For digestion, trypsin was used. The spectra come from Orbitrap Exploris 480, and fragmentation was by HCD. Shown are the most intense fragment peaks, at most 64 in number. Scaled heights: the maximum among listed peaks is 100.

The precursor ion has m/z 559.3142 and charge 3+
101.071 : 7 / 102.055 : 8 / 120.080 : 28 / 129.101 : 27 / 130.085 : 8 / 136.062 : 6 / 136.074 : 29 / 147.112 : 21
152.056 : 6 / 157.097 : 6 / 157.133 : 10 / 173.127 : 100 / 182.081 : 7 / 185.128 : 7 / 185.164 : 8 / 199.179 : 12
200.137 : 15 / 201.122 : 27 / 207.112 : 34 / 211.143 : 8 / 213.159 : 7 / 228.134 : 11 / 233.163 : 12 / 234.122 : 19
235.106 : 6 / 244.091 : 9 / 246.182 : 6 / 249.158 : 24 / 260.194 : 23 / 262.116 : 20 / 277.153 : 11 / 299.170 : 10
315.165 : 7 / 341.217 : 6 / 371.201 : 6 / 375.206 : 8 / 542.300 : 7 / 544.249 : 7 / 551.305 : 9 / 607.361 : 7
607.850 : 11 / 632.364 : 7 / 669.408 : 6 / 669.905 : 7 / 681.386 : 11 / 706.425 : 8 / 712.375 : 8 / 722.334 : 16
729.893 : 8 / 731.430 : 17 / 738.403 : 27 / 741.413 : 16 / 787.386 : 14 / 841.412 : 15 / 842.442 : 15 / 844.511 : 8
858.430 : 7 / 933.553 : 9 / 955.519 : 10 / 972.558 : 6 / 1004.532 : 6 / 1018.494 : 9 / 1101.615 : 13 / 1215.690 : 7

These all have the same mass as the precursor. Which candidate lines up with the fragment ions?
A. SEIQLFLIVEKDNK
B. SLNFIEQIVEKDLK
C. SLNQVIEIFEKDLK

B, that is, SLNFIEQIVEKDLK. In terms of matched b and y ions, the counts are 1 for A, 13 for B and 8 for C.

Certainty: almost certain
Peaks accounted for: Q immonium at 101.07, E immonium at 102.06, F immonium at 120.08, y1-H2O at 129.10, y1-NH3 at 130.09, y1 at 147.11, a2 at 173.13, b2 at 201.12, y2 at 260.19, b3 at 315.17, internal QIV at 341.22, y9-H2O++ at 542.30, y9++ at 551.31, y10++ at 607.85, y5 at 632.36, y11++ at 681.39, y12-NH3++ at 729.89, y6 at 731.43, y12++ at 738.40, y7 at 844.51, y8 at 972.56, y9 at 1101.62